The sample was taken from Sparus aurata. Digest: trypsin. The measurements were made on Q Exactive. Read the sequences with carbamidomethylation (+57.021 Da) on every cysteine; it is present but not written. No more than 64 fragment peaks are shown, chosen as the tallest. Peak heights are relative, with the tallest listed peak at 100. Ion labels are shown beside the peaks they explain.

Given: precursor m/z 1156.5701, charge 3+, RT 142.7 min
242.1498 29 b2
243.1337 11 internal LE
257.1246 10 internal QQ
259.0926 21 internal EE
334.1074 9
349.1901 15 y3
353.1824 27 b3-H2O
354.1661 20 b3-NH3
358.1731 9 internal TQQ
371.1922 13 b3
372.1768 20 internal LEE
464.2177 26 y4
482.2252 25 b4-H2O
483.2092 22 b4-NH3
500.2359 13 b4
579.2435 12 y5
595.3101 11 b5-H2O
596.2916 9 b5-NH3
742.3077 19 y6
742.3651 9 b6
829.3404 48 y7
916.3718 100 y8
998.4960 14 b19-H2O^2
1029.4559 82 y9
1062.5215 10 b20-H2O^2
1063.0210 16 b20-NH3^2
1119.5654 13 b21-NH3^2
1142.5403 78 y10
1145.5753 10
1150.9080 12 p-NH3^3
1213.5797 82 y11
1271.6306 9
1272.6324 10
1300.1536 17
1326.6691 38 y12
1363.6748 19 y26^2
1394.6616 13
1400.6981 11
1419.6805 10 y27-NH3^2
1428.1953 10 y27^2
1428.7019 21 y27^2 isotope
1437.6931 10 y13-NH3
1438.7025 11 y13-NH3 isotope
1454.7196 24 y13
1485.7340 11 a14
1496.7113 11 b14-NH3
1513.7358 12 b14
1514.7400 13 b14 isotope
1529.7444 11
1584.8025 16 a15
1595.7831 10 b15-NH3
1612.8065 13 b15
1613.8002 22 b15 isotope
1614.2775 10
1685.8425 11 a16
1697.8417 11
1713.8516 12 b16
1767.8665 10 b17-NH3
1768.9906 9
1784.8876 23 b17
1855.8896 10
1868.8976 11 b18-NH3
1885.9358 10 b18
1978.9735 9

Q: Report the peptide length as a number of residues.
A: Number of residues: 32.

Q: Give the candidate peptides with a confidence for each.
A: QLEELEGAGMLRGEVTATQQLALLSSYDDMAK [0.99]